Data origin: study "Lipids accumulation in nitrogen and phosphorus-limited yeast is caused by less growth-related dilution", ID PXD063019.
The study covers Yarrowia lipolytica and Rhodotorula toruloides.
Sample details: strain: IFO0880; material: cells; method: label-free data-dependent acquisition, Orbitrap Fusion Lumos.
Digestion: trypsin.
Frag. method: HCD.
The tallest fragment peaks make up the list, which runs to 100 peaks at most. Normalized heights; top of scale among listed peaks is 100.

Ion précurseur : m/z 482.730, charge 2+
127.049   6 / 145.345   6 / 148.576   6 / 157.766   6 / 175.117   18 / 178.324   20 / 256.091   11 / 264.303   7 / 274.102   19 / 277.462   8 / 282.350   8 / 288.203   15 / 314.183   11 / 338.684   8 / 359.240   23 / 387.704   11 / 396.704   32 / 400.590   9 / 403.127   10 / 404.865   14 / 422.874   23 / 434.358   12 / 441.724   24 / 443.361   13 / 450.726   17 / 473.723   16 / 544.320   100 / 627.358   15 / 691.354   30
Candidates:
1) GDTM[+15.9949]GQALR (99%)
Modified residues: oxidation on M4
Formula: C37H65N13O15S
Monoisotopic mass: 963.4444 Da
Explained intensity: 60%
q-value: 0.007
Measured neutral mass: 963.445 Da
Stretches of unproven order: G1-D2, G5-Q6
Peak identities: y1 = 175.117 | y2 = 288.203 | y3 = 359.240 | y5 = 544.320 | y6 = 691.354 | y7^2 = 396.704 | b3 = 274.102 | y6-CH4SO = 627.358 | y7-H2O^2 = 387.704 | b3-H2O = 256.091 | b4-H2O = 403.127 | precursor-H2O^2 = 473.723